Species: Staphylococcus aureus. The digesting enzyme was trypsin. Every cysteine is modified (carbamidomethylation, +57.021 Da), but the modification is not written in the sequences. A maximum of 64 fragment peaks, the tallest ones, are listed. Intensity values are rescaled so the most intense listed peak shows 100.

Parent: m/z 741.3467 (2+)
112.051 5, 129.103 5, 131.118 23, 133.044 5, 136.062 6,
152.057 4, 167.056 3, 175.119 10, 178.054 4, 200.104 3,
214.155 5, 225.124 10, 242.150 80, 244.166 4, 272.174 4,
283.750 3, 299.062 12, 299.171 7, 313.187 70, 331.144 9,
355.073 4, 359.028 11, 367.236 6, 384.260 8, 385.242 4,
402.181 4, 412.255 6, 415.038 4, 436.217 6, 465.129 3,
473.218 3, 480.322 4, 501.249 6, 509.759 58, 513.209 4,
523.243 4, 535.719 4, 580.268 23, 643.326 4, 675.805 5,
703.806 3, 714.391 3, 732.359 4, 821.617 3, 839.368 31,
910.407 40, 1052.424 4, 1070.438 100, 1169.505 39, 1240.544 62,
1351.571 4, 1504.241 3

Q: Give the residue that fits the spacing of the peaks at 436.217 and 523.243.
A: Measured gap 87.026 versus residue mass 87.032: a match to serine (S).

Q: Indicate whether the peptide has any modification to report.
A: Negative.

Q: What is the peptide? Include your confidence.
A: {"LQAVCAVCGSSSSR": "very strong"}

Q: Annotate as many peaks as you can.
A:
- 175.119: y1
- 436.217: y4
- 523.243: y5
- 580.268: y6
- 839.368: y8
- 910.407: y9
- 1070.438: y10
- 535.719: y10²⁺
- 1169.505: y11
- 1240.544: y12
- 242.150: b2
- 313.187: b3
- 412.255: b4
- 643.326: b6
- 1052.424: y10-H2O
- 1351.571: y13-NH3
- 675.805: y13-H2O²⁺
- 225.124: b2-NH3
- 214.155: a2
- 384.260: a4
- 200.104: QA internal
- 299.171: QAV internal
- 331.144: AVC internal
- 402.181: AVCA internal
- 133.044: imm(C(cam))

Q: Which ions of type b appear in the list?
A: b2, b3, b4 and b6.